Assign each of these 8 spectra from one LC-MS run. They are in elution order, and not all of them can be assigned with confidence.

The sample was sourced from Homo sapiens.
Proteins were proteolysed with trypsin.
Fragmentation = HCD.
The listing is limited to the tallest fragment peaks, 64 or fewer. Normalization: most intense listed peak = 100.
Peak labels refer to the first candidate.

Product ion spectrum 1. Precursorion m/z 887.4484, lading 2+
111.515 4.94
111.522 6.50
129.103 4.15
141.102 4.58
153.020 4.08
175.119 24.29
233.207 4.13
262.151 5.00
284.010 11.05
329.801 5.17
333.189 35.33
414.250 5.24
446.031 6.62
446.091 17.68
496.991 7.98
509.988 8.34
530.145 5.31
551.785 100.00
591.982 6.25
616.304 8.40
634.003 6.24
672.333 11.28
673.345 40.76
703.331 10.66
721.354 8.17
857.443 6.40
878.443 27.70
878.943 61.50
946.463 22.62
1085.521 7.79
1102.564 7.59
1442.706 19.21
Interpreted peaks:
mz,ion
175.119,y1
262.151,y2
333.189,y3
616.304,y6
703.331,y7
946.463,y10
1102.564,y11
551.785,y11++
673.345,y13++
672.333,b5
721.354,b13++
1085.521,y11-NH3
878.443,precursor-H2O++
878.943,precursor-NH3++
Proposed peptides:
#1 LWEKDRGSVSGPEASR: 99%
Chemical formula: C75H120N24O26
Observed mass: 1772.882 Da
Stretches of unproven order: L1-E3, K4-D5, G7-V9, G11-E13

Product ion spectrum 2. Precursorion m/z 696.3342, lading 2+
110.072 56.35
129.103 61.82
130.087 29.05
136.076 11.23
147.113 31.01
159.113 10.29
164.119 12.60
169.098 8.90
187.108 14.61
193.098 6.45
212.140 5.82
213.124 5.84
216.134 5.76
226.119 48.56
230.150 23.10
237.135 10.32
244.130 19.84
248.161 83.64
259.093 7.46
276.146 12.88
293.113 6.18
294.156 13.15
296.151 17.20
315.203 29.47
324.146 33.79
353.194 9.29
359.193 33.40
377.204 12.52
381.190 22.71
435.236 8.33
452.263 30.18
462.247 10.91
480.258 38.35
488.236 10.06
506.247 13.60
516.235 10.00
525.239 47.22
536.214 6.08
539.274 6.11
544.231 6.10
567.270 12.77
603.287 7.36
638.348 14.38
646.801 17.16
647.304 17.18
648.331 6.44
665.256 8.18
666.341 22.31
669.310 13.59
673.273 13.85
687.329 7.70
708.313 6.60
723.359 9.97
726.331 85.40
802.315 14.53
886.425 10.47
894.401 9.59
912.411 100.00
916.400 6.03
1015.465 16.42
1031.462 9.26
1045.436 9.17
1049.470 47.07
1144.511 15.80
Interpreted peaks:
mz,ion
147.113,y1
248.161,y2
377.204,y3
506.247,y4
669.310,y5
726.331,y6
912.411,y7
1049.470,y8
525.239,y8++
603.287,y10++
646.801,y11++
187.108,b2
244.130,b3
480.258,b5
666.341,b6
723.359,b7
886.425,b8
1015.465,b9
1144.511,b10
129.103,y1-H2O
130.087,y1-NH3
230.150,y2-H2O
359.193,y3-H2O
488.236,y4-H2O
894.401,y7-H2O
1031.462,y8-H2O
516.235,y8-H2O++
169.098,b2-H2O
226.119,b3-H2O
462.247,b5-H2O
648.331,b6-H2O
159.113,a2
216.134,a3
452.263,a5
687.329,precursor-H2O++
237.135,int(VH)
259.093,int(EE)
293.113,int(YE)
294.156,int(GVH)
296.151,int(HW-CO)
324.146,int(HW)
381.190,int(SGVH)
536.214,int(WGYE)
544.231,int(HWGY)
110.072,imm. H
136.076,imm. Y
647.304,y11++ isotope
Proposed peptides:
#1 VSGVHWGYEETK: 99%
Chemical formula: C63H90N16O20
Observed mass: 1390.654 Da
Stretches of unproven order: none

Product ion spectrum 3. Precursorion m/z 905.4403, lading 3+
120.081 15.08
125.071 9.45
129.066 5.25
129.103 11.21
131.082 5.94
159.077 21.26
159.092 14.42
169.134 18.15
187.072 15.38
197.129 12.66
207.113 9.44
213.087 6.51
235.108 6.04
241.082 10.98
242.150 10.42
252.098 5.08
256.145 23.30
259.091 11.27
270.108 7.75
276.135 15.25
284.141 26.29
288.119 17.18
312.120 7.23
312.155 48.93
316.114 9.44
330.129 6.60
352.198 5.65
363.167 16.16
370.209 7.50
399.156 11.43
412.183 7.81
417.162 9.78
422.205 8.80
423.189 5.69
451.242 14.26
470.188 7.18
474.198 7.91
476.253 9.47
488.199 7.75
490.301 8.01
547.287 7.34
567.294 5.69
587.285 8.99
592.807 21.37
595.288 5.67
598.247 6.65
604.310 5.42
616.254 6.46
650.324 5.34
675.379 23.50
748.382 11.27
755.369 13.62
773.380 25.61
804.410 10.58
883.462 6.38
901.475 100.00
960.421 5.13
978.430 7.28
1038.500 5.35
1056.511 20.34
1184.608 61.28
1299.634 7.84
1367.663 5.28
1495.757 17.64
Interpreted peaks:
mz,ion
490.301,y4
675.379,y6
901.475,y8
451.242,y8++
1184.608,y10
592.807,y10++
1299.634,y11
650.324,y11++
1495.757,y13
748.382,y13++
159.077,b2
288.119,b3
417.162,b4
488.199,b5
616.254,b6
129.103,y1-H2O
883.462,y8-H2O
270.108,b3-H2O
399.156,b4-H2O
470.188,b5-H2O
598.247,b6-H2O
131.082,a2
169.134,int(PV-CO)
187.072,int(GE)
197.129,int(PV)
207.113,int(SF-CO)
213.087,int(DP)
235.108,int(SF)
241.082,int(EE-H2O)
242.150,int(QL)
256.145,int(PW-CO)
259.091,int(EE)
276.135,int(FQ)
284.141,int(PW)
312.120,int(EEA-H2O)
312.155,int(PVD)
316.114,int(GEE)
330.129,int(EEA)
363.167,int(QSF)
370.209,int(QLQ)
412.183,int(PEGQ)
476.253,int(SFQL)
595.288,int(PVDPW)
120.081,imm. F
159.092,imm. W
Proposed peptides:
#1 TGEEAQSFQLQPVDPWPEGQSQKK: 99%
Chemical formula: C119H180N32O41
Observed mass: 2713.299 Da
Stretches of unproven order: T1-G2, S7-Q11, P12-V13, P15-W16, P17-E18, G19-Q20, S21-K24

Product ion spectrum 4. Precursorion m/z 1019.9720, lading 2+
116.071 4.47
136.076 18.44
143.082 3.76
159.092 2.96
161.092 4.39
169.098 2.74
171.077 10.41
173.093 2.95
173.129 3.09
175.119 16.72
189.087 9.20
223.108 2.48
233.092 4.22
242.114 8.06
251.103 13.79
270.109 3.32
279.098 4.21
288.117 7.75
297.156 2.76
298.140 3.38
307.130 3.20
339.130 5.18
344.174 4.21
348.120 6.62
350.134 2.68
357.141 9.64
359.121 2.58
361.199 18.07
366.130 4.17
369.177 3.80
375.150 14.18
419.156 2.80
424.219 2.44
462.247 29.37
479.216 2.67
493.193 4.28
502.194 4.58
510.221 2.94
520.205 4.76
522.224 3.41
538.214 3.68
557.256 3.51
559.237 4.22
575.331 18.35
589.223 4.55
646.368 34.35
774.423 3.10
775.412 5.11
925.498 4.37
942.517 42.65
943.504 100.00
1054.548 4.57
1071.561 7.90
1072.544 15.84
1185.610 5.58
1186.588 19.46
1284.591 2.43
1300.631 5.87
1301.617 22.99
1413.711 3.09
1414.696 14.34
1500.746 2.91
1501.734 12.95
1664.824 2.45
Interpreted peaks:
mz,ion
175.119,y1
361.199,y2
462.247,y3
575.331,y4
646.368,y5
775.412,y6
943.504,y8
1072.544,y9
1186.588,y10
1301.617,y11
1414.696,y12
1501.734,y13
189.087,b2
375.150,b4
538.214,b5
344.174,y2-NH3
925.498,y8-H2O
1284.591,y11-NH3
171.077,b2-H2O
242.114,b3-H2O
357.141,b4-H2O
520.205,b5-H2O
161.092,a2
510.221,a5
169.098,int(PA)
173.093,int(TA)
223.108,int(YS-CO)
233.092,int(YS-H2O)
251.103,int(YS)
270.109,int(TAD-H2O)
279.098,int(DY)
288.117,int(TAD)
298.140,int(EPA)
348.120,int(DYS-H2O)
350.134,int(ADY)
359.121,int(DNE)
366.130,int(DYS)
369.177,int(PAQ[Deamidated]A)
479.216,int(DYSL)
136.076,imm. Y
159.092,imm. W
Proposed peptides:
#1 STADYSLDNEPAQ[Deamidated]ALTWR: 70%
#2 STADYSLDN[Deamidated]EPAQALTWR: 30%
Observed mass: 2037.929 Da

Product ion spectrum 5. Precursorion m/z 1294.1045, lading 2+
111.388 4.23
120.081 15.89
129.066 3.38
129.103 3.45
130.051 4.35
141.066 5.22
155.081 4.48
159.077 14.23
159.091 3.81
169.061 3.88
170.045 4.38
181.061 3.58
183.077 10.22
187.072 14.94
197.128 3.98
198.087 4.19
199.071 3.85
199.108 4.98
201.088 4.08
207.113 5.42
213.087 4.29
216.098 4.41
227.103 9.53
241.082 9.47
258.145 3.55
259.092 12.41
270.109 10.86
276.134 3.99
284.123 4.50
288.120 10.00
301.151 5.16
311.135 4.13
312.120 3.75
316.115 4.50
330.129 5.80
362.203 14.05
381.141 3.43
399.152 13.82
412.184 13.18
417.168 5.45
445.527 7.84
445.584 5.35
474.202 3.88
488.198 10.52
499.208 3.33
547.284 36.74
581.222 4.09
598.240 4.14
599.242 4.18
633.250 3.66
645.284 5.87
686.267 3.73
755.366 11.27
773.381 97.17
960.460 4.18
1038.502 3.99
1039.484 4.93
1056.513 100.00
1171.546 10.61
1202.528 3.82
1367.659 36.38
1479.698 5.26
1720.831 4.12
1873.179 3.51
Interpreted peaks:
mz,ion
362.203,y3
547.284,y5
773.381,y7
1056.513,y9
1171.546,y10
1367.659,y12
159.077,b2
288.120,b3
417.168,b4
488.198,b5
129.103,y1-H2O
258.145,y2-NH3
755.366,y7-H2O
1038.502,y9-H2O
1039.484,y9-NH3
1720.831,y15-NH3
141.066,b2-H2O
270.109,b3-H2O
399.152,b4-H2O
598.240,b6-H2O
686.267,b7-NH3
1202.528,b11-H2O
169.061,int(GE-H2O)
183.077,int(EA-H2O)
187.072,int(GE)
197.128,int(PV)
198.087,int(QS-H2O)
199.108,int(Q[Deamidated]P-CO)
201.088,int(EA)
213.087,int(DP)
216.098,int(QS)
227.103,int(Q[Deamidated]P)
241.082,int(EE-H2O)
259.092,int(EE)
276.134,int(FQ)
284.123,int(PEG)
312.120,int(EEA-H2O)
316.115,int(GEE)
330.129,int(EEA)
412.184,int(PEGQ)
120.081,imm. F
159.091,imm. W
Proposed peptides:
#1 TGEEAQSFQLQ[Deamidated]PVDPWPEGQSQK: 75%
#2 TGEEAQSFQ[Deamidated]LQPVDPWPEGQSQK: 5%
#3 TGEEAQ[Deamidated]SFQLQPVDPWPEGQSQK: 5%
Observed mass: 2586.194 Da

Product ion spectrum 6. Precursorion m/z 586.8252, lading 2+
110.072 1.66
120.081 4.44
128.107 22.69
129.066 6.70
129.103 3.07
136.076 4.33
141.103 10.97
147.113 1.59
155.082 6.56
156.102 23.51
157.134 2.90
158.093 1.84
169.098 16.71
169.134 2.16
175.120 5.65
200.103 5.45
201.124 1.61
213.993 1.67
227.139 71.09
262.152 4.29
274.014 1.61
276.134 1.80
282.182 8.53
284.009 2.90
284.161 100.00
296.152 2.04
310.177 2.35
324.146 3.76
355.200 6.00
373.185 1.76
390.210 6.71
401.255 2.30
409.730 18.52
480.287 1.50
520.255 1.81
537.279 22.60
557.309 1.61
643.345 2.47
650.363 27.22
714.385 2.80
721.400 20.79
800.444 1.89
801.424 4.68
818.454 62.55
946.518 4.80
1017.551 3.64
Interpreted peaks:
mz,ion
175.120,y1
262.152,y2
390.210,y3
537.279,y4
650.363,y5
721.400,y6
818.454,y7
409.730,y7++
946.518,y9
1017.551,y10
156.102,b1
227.139,b2
284.161,b3
355.200,b4
158.093,y1-NH3
373.185,y3-NH3
520.255,y4-NH3
800.444,y7-H2O
801.424,y7-NH3
128.107,a1
129.066,int(AG)
141.103,int(AP-CO)
169.098,int(AP)
200.103,int(AGA)
276.134,int(FQ)
282.182,int(PAL)
557.309,int(PALFQ)
120.081,imm. F
Proposed peptides:
#1 [Acetyl]-IAGAPALFQSR: 99%
Chemical formula: C53H85N15O15
Observed mass: 1171.636 Da
Stretches of unproven order: none

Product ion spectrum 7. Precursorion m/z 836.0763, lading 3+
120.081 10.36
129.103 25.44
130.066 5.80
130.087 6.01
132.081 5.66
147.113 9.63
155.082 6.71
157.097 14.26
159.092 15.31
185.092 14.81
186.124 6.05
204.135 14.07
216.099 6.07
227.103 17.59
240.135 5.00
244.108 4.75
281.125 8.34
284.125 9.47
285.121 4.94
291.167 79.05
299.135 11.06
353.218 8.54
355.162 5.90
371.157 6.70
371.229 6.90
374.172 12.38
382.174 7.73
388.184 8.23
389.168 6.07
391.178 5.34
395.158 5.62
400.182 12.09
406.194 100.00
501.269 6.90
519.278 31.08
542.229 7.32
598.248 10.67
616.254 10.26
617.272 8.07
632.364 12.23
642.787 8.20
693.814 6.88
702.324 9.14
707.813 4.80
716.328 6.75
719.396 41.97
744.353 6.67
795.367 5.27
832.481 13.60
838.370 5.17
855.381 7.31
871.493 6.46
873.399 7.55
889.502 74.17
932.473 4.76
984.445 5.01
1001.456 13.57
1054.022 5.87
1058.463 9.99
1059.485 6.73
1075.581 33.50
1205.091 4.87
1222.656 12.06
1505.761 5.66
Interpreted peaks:
mz,ion
147.113,y1
204.135,y2
291.167,y3
406.194,y4
519.278,y5
632.364,y6
719.396,y7
832.481,y8
889.502,y9
1075.581,y10
1222.656,y11
1505.761,y14
1054.022,y19++
1205.091,y22++
185.092,b2
299.135,b3
400.182,b4
616.254,b6
744.353,b7
873.399,b8
1001.456,b9
642.787,b12++
716.328,b13++
129.103,y1-H2O
130.087,y1-NH3
186.124,y2-H2O
388.184,y4-H2O
389.168,y4-NH3
501.269,y5-H2O
871.493,y9-H2O
281.125,b3-H2O
382.174,b4-H2O
598.248,b6-H2O
855.381,b8-H2O
707.813,b13-NH3++
157.097,a2
155.082,int(GP)
216.099,int(NT)
227.103,int(PE)
244.108,int(WG)
284.125,int(GPE)
371.229,int(GLSL)
374.172,int(PEF)
391.178,int(FWG)
617.272,int(PEFWG)
120.081,imm. F
159.092,imm. W
Proposed peptides:
#1 PSNTSEKEQGPEFWGLSLIN[Deamidated]SGK: 99%
Chemical formula: C110H168N28O39
Observed mass: 2505.207 Da
Stretches of unproven order: S5-E6, G10-E12

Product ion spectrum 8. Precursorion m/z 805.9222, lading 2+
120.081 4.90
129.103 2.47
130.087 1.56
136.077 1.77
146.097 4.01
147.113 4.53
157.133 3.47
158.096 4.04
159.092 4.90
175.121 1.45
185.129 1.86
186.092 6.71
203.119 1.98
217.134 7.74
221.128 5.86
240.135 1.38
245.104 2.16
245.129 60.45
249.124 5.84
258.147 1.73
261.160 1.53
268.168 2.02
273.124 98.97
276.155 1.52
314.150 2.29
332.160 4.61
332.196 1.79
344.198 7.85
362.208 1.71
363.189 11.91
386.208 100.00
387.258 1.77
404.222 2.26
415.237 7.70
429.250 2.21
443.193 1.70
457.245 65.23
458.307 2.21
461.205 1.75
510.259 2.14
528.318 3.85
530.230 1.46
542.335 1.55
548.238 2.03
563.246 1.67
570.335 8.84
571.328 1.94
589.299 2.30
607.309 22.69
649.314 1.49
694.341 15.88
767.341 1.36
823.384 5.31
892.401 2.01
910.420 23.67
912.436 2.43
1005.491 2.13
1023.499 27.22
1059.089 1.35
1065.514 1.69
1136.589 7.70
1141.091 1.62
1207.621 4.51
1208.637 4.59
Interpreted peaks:
mz,ion
147.113,y1
276.155,y2
363.189,y3
510.259,y4
607.309,y5
694.341,y6
823.384,y7
910.420,y8
1023.499,y9
1136.589,y10
1207.621,y11
404.222,b3
129.103,y1-H2O
130.087,y1-NH3
258.147,y2-H2O
589.299,y5-H2O
892.401,y8-H2O
1005.491,y9-H2O
273.124,b2-H2O
386.208,b3-H2O
457.245,b4-H2O
570.335,b5-H2O
157.133,int(LA-CO)
185.129,int(LA)
217.134,int(PF-CO)
245.129,int(PF)
261.160,int(FL)
314.150,int(SPF-H2O)
332.160,int(SPF)
332.196,int(FLA)
461.205,int(ESPF)
120.081,imm. F
Proposed peptides:
#1 [Acetyl]-TFLAILSESPFSEK: 99%
Chemical formula: C75H115N15O24
Observed mass: 1609.830 Da
Stretches of unproven order: T1-L3